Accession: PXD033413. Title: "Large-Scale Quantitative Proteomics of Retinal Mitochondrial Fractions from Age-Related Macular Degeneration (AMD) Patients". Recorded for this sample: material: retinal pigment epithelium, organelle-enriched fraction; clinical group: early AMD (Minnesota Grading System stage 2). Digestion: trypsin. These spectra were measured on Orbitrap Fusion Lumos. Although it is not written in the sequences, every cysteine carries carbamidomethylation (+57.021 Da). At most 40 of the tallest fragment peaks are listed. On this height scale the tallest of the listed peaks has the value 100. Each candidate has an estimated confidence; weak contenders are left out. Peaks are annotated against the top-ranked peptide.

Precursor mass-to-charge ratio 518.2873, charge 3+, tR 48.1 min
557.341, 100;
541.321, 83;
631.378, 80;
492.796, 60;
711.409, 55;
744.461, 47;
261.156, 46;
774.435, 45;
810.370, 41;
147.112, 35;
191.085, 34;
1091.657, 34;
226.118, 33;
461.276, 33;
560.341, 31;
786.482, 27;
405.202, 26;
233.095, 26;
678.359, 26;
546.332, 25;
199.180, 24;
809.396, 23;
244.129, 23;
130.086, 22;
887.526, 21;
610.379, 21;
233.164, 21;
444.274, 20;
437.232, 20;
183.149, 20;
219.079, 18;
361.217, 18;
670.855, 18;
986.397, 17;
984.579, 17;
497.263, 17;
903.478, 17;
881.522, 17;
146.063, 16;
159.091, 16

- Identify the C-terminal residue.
  Lysine (K).

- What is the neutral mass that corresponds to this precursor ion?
  It comes to 1551.840 Da, via (m/z − 1.00728) × 3.

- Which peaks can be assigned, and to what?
  y1 +K 147.112
y2 +N 261.156
y4 +SL 461.276
y5 +V 560.341
y6 +A 631.378
y7 +L 744.461
y8 +H 881.522
y10 +PL 1091.657
y10^2 546.332
y11^2 +K 610.379
y13^2 +SD 711.409
b2 +MS 219.079
b7 809.396
b7^2 405.202
b9^2 +LA 497.263
y1-NH3 130.086
y2-NH3 244.129
a2 191.085

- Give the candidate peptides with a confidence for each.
  1) MSDKPLHLAVSLNK - near certain

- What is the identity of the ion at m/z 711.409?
  The peak at m/z 711.409 is the ion y13^2, which here means the last 13 residues (SDKPLHLAVSLNK), charge 2+.

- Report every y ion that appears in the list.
  y1, y2, y4, y5, y6, y7, y8, y10, y11 and y13.

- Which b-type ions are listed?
  b2, b7 and b9.

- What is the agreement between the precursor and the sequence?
  The deviation from the calculated m/z of 518.2887 is -2.7 ppm.